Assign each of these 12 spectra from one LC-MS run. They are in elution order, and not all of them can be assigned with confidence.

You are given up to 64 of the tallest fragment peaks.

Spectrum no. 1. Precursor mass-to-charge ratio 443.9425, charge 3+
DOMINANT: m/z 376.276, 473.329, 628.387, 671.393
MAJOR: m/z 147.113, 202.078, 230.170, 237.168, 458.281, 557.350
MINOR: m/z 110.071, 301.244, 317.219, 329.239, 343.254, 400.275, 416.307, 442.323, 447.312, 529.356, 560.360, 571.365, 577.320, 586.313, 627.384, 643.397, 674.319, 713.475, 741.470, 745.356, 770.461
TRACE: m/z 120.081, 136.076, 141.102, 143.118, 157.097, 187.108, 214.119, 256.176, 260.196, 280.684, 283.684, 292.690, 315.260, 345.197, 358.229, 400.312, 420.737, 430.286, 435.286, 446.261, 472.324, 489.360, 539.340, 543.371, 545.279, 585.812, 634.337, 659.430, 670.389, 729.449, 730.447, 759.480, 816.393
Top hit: [TMT6plex]-VEVNVSPK[TMT6plex]
Estimated confidence: confident
Theoretical neutral mass: 1328.8069 Da | Error: -1.0 ppm
Fragment matches:
int VS 187.108
int VN 214.119
cleaved tag 230.170
y2++ 237.168
y3++ 280.684
a1+ 301.244
b1+ 329.239
y1+ 376.276
a2+ 430.286
b2+ 458.281
y2+ 473.329
a3+ 529.356
b3-H2O+ 539.340
b3+ 557.350
y3+ 560.360
a4+ 643.397
y4+ 659.430
b4+ 671.393
b5+ 770.461

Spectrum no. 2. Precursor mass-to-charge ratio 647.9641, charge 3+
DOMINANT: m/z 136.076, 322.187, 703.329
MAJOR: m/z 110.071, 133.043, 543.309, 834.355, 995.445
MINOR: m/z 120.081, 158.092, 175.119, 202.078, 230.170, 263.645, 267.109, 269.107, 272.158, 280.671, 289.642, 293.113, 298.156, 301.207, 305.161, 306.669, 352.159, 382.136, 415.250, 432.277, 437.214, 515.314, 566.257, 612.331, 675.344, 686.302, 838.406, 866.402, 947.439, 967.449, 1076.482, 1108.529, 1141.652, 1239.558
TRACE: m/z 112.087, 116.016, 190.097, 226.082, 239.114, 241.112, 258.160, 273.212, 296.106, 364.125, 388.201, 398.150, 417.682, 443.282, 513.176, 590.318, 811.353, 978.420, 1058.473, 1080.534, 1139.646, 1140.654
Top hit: [TMT6plex]-ANQC[Carbamidomethyl]YELMHEDFR
Estimated confidence: confident
Theoretical neutral mass: 1940.8712 Da | Error: -0.4 ppm
Fragment matches:
imm. H 110.071
imm. R-NH3 112.087
imm. F 120.081
imm. C(cam) 133.043
imm. Y 136.076
y1-NH3+ 158.092
y1+ 175.119
cleaved tag 230.170
int HE-CO 239.114
int MH-CO 241.112
int HE 267.109
int MH 269.107
a1+ 273.212
int YE 293.113
b1+ 301.207
y2-NH3+ 305.161
y2+ 322.187
y5++ 352.159
int HED-H2O 364.125
int HED 382.136
int MHE 398.150
b2+ 415.250
y6++ 417.682
y3+ 437.214
int MHED 513.176
a3+ 515.314
b3+ 543.309
y4+ 566.257
y6+ 834.355
a5+ 838.406
b5+ 866.402
y7+ 947.439
a6+ 967.449
b6-NH3+ 978.420
b6+ 995.445
y8-H2O+ 1058.473
y8+ 1076.482
a7+ 1080.534
b7+ 1108.529
b8+ 1239.558

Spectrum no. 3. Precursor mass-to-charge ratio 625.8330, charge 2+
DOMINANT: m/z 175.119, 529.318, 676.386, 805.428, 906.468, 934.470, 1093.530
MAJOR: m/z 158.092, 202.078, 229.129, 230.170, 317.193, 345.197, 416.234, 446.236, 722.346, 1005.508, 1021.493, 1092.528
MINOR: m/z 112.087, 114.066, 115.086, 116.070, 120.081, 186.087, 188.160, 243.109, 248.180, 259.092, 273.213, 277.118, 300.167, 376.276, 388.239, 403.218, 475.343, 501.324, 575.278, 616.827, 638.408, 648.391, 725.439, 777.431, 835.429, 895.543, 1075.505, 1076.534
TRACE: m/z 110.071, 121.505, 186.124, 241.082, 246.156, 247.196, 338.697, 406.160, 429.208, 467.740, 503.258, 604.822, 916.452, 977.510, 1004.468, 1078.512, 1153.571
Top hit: [TMT6plex]-DALFEEAAR
Estimated confidence: confident
Theoretical neutral mass: 1249.6506 Da | Error: +0.7 ppm
Fragment matches:
imm. R-NH3 112.087
imm. F 120.081
y1-NH3+ 158.092
y1+ 175.119
y2-NH3+ 229.129
cleaved tag 230.170
int EE-H2O 241.082
y2+ 246.156
int EE 259.092
int FE 277.118
y3-NH3+ 300.167
y3+ 317.193
b1+ 345.197
a2+ 388.239
int FEE 406.160
b2+ 416.234
y4-NH3+ 429.208
y4+ 446.236
a3+ 501.324
b3+ 529.318
y5+ 575.278
parent-H2O++ 616.827
a4+ 648.391
b4+ 676.386
y6+ 722.346
a5+ 777.431
b5+ 805.428
y7+ 835.429
y8+ 906.468
b6-H2O+ 916.452
b6+ 934.470
a7+ 977.510
b7+ 1005.508

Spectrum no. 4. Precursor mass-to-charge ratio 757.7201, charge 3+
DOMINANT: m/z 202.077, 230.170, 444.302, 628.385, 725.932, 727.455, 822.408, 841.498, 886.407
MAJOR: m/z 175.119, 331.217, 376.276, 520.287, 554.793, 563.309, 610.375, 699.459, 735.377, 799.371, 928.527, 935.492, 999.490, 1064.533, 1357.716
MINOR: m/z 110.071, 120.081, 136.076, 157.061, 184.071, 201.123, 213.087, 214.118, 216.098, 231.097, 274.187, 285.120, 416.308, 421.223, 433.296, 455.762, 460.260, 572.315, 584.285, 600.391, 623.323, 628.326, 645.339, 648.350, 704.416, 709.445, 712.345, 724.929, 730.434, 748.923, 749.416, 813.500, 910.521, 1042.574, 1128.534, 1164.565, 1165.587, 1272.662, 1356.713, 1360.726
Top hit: [TMT6plex]-TLPSVNSNTELSSQYM[Oxidation]VR
Estimated confidence: confident
Theoretical neutral mass: 2270.1416 Da | Error: -1.4 ppm
Fragment matches:
imm. Y 136.076
y1+ 175.119
int LS 201.123
int TE-H2O 213.087
int VN 214.118
int NT 216.098
cleaved tag 230.170
int TE 231.097
y2+ 274.187
b1+ 331.217
a2+ 416.308
y3+ 421.223
b2+ 444.302
y4-CH4SO+ 520.287
y4+ 584.285
a4+ 600.391
b4-H2O+ 610.375
b4+ 628.385
y5-CH4SO+ 648.350
a5+ 699.459
b5-H2O+ 709.445
y5+ 712.345
b5+ 727.455
y6-CH4SO+ 735.377
y6+ 799.371
a6+ 813.500
y7-CH4SO+ 822.408
b6+ 841.498
y7+ 886.407
b7-H2O+ 910.521
b7+ 928.527
y8-CH4SO+ 935.492
y8+ 999.490
b8+ 1042.574
y9-CH4SO+ 1064.533
y9+ 1128.534
y10-CH4SO+ 1165.587
b10+ 1272.662

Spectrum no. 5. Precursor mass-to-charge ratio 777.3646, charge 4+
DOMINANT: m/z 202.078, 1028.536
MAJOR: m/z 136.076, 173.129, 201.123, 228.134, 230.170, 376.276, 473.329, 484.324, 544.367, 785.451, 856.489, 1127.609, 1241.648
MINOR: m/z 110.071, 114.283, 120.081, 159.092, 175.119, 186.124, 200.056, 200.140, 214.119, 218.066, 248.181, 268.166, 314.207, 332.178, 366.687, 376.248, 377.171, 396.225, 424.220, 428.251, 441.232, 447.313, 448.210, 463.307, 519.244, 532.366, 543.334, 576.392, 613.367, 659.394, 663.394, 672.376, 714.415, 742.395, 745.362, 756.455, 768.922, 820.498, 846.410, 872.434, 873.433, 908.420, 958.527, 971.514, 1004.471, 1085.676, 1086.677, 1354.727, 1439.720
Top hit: [TMT6plex]-ALEEQGTWTTDPHDGMYVTPMVENR
Estimated confidence: possible
Fragment matches:
imm. H 110.071
imm. Y 136.076
imm. W 159.092
y1+ 175.119
cleaved tag 230.170
b3+ 543.334
b4+ 672.376
y6+ 745.362
y7+ 846.410

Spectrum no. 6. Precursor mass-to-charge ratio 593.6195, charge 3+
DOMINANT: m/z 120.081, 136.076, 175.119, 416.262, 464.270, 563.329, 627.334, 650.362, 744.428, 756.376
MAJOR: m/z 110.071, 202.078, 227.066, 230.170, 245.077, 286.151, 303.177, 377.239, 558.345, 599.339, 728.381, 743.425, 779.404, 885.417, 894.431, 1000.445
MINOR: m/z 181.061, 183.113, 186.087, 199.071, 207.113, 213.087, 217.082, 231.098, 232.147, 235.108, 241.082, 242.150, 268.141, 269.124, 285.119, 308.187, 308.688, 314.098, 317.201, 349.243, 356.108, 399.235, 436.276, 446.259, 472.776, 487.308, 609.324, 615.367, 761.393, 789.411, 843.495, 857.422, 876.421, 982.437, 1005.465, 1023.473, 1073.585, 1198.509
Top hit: [TMT6plex]-FSYEEDESFLQR
Estimated confidence: confident
Theoretical neutral mass: 1777.8362 Da | Error: +0.3 ppm
Fragment matches:
imm. F 120.081
imm. Y 136.076
y1+ 175.119
int ES-H2O 199.071
int SF-CO 207.113
int ES 217.082
int ED-H2O 227.066
cleaved tag 230.170
int SF 235.108
int LQ 242.150
int ED 245.077
y2-NH3+ 286.151
y2+ 303.177
a1+ 349.243
b1+ 377.239
y3-NH3+ 399.235
y3+ 416.262
a2+ 436.276
b2-H2O+ 446.259
b2+ 464.270
y4+ 563.329
a3+ 599.339
b3-H2O+ 609.324
b3+ 627.334
y5+ 650.362
a4+ 728.381
b4+ 756.376
y6-H2O+ 761.393
y6+ 779.404
a5+ 857.422
y7-H2O+ 876.421
b5+ 885.417
y7+ 894.431
b6-H2O+ 982.437
b6+ 1000.445
y8-H2O+ 1005.465
y8+ 1023.473
b8-H2O+ 1198.509

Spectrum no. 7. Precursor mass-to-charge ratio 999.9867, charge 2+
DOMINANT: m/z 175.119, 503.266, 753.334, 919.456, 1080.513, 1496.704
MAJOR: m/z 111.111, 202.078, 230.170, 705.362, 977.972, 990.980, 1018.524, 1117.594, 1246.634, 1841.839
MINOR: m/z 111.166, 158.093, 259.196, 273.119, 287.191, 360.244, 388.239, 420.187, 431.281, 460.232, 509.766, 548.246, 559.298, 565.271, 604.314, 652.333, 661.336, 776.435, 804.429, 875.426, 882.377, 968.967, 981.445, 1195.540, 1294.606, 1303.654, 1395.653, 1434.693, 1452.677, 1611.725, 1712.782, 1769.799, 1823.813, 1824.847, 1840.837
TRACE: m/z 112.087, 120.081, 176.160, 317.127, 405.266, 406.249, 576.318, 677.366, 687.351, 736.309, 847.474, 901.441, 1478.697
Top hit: [TMT6plex]-GTDTTVDVVEGMQFDR
Estimated confidence: confident
Theoretical neutral mass: 1997.9567 Da | Error: +1.1 ppm
Fragment matches:
imm. R-NH3 112.087
imm. F 120.081
y1-NH3+ 158.093
y1+ 175.119
cleaved tag 230.170
a1+ 259.196
y2-NH3+ 273.119
b1+ 287.191
int GMQ 317.127
a2+ 360.244
b2+ 388.239
y3-NH3+ 420.187
b3+ 503.266
y4-NH3+ 548.246
y4+ 565.271
a4+ 576.318
b4+ 604.314
a5+ 677.366
b5-H2O+ 687.351
b5+ 705.362
y6-NH3+ 736.309
y6+ 753.334
a6+ 776.435
b6+ 804.429
y7+ 882.377
b7-H2O+ 901.441
b7+ 919.456
y8+ 981.445
parent-H2O++ 990.980
b8+ 1018.524
y9+ 1080.513
b9+ 1117.594
y10+ 1195.540
b10+ 1246.634
y11+ 1294.606
b11+ 1303.654
y12+ 1395.653
b12+ 1434.693
y13-H2O+ 1478.697
y13+ 1496.704
y14+ 1611.725
y15+ 1712.782
b15+ 1824.847

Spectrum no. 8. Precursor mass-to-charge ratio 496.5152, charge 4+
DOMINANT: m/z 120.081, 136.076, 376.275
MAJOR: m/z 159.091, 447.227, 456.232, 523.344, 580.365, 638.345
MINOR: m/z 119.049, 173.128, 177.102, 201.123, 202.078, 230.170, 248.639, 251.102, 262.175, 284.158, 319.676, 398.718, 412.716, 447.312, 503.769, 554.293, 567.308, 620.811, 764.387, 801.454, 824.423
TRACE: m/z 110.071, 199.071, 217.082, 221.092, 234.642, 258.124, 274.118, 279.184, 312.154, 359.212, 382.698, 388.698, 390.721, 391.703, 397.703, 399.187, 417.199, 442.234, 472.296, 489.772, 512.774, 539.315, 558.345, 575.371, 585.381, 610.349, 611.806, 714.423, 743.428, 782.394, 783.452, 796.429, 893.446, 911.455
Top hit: [TMT6plex]-EHAAWSLTDYGFK[TMT6plex]
Estimated confidence: confident
Theoretical neutral mass: 1982.0304 Da | Error: +0.7 ppm
Fragment matches:
imm. H 110.071
imm. F 120.081
imm. Y 136.076
imm. W 159.091
int SL-CO 173.128
int TD-H2O 199.071
int SL 201.123
int TD 217.082
int YG 221.092
cleaved tag 230.170
b2++ 248.639
int AW 258.124
y2++ 262.175
int WS 274.118
b3++ 284.158
b4++ 319.676
b1+ 359.212
y1+ 376.275
b5++ 412.716
int SLTD 417.199
b6-H2O++ 447.227
b6++ 456.232
b7-H2O++ 503.769
b7++ 512.774
y2+ 523.344
a3+ 539.315
b8-H2O++ 554.293
b3+ 567.308
y3+ 580.365
a4+ 610.349
b9-H2O++ 611.806
b9++ 620.811
b4+ 638.345
y4+ 743.428
a5+ 796.429
b5+ 824.423
b6-H2O+ 893.446
b6+ 911.455

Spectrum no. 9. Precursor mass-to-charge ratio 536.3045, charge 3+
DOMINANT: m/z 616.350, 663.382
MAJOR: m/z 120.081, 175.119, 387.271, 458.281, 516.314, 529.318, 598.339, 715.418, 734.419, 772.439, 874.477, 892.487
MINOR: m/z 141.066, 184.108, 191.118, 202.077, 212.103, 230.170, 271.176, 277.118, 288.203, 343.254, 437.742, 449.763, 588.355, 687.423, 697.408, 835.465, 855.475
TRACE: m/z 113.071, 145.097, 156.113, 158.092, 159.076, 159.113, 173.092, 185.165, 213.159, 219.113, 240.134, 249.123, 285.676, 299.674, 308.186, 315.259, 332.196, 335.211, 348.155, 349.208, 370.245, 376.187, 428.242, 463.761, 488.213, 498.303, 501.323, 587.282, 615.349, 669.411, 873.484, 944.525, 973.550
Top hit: [TMT6plex]-IDASVGTAFEVIR
Estimated confidence: confident
Theoretical neutral mass: 1605.8929 Da | Error: -0.8 ppm
Fragment matches:
imm. F 120.081
int AS-H2O 141.066
int TA-CO 145.097
y1-NH3+ 158.092
int AS 159.076
int TA 173.092
y1+ 175.119
int VI-CO 185.165
int AF-CO 191.118
int VI 213.159
int AF 219.113
cleaved tag 230.170
int FE-CO 249.123
y2-NH3+ 271.176
int FE 277.118
y2+ 288.203
a1+ 315.259
y5++ 332.196
b1+ 343.254
int AFE 348.155
y3-NH3+ 370.245
int FEV 376.187
y3+ 387.271
y8-H2O++ 437.742
b2+ 458.281
y4-H2O+ 498.303
a3+ 501.323
y4+ 516.314
b3+ 529.318
a4+ 588.355
b4-H2O+ 598.339
b4+ 616.350
y5+ 663.382
a5+ 687.423
b5-H2O+ 697.408
b5+ 715.418
y6+ 734.419
b6+ 772.439
y7+ 835.465
b7-H2O+ 855.475
b7+ 873.484
y8-H2O+ 874.477
y8+ 892.487
b8+ 944.525
y9-H2O+ 973.550

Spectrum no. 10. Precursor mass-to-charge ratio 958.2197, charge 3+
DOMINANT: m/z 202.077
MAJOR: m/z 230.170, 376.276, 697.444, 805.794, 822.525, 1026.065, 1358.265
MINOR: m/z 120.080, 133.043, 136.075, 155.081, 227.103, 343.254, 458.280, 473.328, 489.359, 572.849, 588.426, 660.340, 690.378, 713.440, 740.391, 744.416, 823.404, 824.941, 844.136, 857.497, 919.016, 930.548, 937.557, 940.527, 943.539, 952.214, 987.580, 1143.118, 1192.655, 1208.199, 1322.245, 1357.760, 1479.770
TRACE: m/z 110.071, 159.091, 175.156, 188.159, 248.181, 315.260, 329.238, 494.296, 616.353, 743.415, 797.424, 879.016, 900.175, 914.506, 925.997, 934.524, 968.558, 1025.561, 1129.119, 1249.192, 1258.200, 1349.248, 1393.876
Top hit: [TMT6plex]-LDGK[TMT6plex]DETFDK[TMT6plex]VDSFVIK[TMT6plex]
Estimated confidence: confident
Theoretical neutral mass: 2871.6405 Da | Error: -1.1 ppm
Fragment matches:
imm. F 120.080
cleaved tag 230.170
a1+ 315.260
b1+ 343.254
y1+ 376.276
b2+ 458.280
y2+ 489.359
b5++ 494.296
y3+ 588.426
y8++ 697.444
b9++ 740.391
y15+++ 805.794
y5+ 822.525
y16+++ 844.136
y11++ 879.016
b10++ 919.016
y12-H2O++ 934.524
y6+ 937.557
y12++ 943.539
parent-H2O+++ 952.214
b11++ 968.558
b5+ 987.580
b12++ 1026.065
b14++ 1143.118
b15++ 1192.655
y15++ 1208.199
b16++ 1249.192
y8+ 1393.876
b9+ 1479.770

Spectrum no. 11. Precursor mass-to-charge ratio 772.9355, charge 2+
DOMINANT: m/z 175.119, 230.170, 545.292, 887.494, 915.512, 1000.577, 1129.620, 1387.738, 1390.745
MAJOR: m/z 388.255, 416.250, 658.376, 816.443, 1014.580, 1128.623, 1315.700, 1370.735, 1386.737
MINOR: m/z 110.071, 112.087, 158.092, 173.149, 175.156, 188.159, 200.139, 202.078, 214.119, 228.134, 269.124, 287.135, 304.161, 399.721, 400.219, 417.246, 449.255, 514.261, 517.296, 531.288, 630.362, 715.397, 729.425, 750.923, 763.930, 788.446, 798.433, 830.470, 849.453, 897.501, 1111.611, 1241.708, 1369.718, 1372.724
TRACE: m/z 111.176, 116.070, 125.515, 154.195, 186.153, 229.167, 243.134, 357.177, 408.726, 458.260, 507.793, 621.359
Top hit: [TMT6plex]-WELGTVVNLER
Estimated confidence: confident
Theoretical neutral mass: 1543.8561 Da | Error: +0.2 ppm
Fragment matches:
imm. R-NH3 112.087
y1-NH3+ 158.092
y1+ 175.119
int NL-CO 200.139
int VN 214.119
int NL 228.134
cleaved tag 230.170
int EL 243.134
y2-NH3+ 287.135
y2+ 304.161
int NLE 357.177
a1+ 388.255
y3-NH3+ 400.219
b1+ 416.250
y3+ 417.246
y4-NH3+ 514.261
a2+ 517.296
y4+ 531.288
b2+ 545.292
y5+ 630.362
b3+ 658.376
b4+ 715.397
y6+ 729.425
parent-H2O++ 763.930
a5+ 788.446
b5-H2O+ 798.433
b5+ 816.443
y7+ 830.470
y8+ 887.494
b6-H2O+ 897.501
b6+ 915.512
y9+ 1000.577
b7+ 1014.580
b8+ 1128.623
y10+ 1129.620
b9+ 1241.708

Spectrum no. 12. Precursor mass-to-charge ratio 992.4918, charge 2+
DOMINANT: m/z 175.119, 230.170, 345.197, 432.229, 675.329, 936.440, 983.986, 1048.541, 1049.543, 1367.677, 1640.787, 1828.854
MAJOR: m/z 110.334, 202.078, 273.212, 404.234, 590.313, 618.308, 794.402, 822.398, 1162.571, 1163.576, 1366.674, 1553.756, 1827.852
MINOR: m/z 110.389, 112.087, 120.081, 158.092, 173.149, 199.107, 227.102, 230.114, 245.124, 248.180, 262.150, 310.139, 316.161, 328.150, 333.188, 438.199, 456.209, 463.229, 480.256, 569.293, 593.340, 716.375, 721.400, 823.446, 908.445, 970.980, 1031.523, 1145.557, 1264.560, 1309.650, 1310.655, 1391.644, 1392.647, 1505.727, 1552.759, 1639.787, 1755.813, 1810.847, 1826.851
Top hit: [TMT6plex]-DSWGFNPETQLFASR
Estimated confidence: confident
Theoretical neutral mass: 1982.9689 Da | Error: +0.1 ppm
Fragment matches:
imm. R-NH3 112.087
imm. F 120.081
y1-NH3+ 158.092
y1+ 175.119
int PE-CO 199.107
int PE 227.102
int TQ 230.114
cleaved tag 230.170
y2-NH3+ 245.124
y2+ 262.150
int PET-H2O 310.139
y3-NH3+ 316.161
int PET 328.150
y3+ 333.188
b1+ 345.197
a2+ 404.234
b2+ 432.229
int PETQ 456.209
y4-NH3+ 463.229
y4+ 480.256
int PETQL 569.293
a3+ 590.313
y5+ 593.340
b3+ 618.308
b4+ 675.329
y6+ 721.400
a5+ 794.402
b5+ 822.398
a6+ 908.445
b6+ 936.440
parent-NH3++ 983.986
y9-NH3+ 1031.523
y9+ 1048.541
y9+ isotope 1049.543
y10-NH3+ 1145.557
y11+ 1309.650
y12+ 1366.674
b10+ 1391.644
y13+ 1552.759
y14+ 1639.787

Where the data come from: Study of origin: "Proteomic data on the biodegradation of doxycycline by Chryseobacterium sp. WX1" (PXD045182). Taxonomy: Chryseobacterium sp. P567. Conditions of this sample: strain: WX1; material: cells; time: 24 h; medium: doxycycline degradation medium. Cleaved with trypsin. Mass spectrometer Orbitrap Exploris 480, fragmentation HCD.